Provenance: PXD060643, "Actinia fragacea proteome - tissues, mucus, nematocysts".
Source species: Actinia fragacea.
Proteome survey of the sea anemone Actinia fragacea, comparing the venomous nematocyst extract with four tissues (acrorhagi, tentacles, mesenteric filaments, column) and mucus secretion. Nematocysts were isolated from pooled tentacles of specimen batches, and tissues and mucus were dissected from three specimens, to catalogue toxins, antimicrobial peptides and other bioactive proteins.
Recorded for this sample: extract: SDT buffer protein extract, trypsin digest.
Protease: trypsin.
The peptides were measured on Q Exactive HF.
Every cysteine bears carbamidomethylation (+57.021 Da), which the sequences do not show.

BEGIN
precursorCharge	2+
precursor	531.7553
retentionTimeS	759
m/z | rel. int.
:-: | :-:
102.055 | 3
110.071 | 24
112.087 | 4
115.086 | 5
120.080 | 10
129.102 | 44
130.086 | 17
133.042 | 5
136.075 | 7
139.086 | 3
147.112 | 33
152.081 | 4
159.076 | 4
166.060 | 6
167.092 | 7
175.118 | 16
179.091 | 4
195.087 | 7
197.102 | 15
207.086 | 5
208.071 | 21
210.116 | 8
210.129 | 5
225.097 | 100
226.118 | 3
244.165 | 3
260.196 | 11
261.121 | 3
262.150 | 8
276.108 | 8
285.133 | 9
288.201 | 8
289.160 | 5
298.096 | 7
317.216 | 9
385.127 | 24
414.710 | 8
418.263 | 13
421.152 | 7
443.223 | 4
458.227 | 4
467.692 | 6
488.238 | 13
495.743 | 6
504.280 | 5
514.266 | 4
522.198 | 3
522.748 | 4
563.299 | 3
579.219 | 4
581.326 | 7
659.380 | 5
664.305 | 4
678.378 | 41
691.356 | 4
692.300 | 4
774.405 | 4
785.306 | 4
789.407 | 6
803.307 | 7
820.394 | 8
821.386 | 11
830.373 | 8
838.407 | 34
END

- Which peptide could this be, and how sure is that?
  SHCPYTGLK (prob. 99%)

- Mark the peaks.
  147.11: y1
260.20: y2
317.22: y3
418.26: y4
581.33: y5
678.38: y6
838.41: y7
488.24: y8++
225.10: b2
385.13: b3
803.31: b7
129.10: y1-H2O
130.09: y1-NH3
820.39: y7-H2O
821.39: y7-NH3
207.09: b2-H2O
785.31: b7-H2O
197.10: a2
522.75: prec-H2O++
159.08: int TG
261.12: int PY
298.10: int HC
421.15: int CPY
522.20: int CPYT
110.07: immonium H
133.04: immonium C(cam)
136.08: immonium Y

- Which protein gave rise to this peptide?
  Uncharacterized protein LOC116290938 (LOC116290938, A0A6P8HMQ5, Actinia tenebrosa), residues 20 to 28; it is shared, with other genes numbering 1.

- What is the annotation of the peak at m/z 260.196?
  The m/z 260.196 peak is y2, meaning the last 2 residues (LK), charge 1+.

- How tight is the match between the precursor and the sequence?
  Since the calculated m/z is 531.7555, the error works out to -0.3 ppm.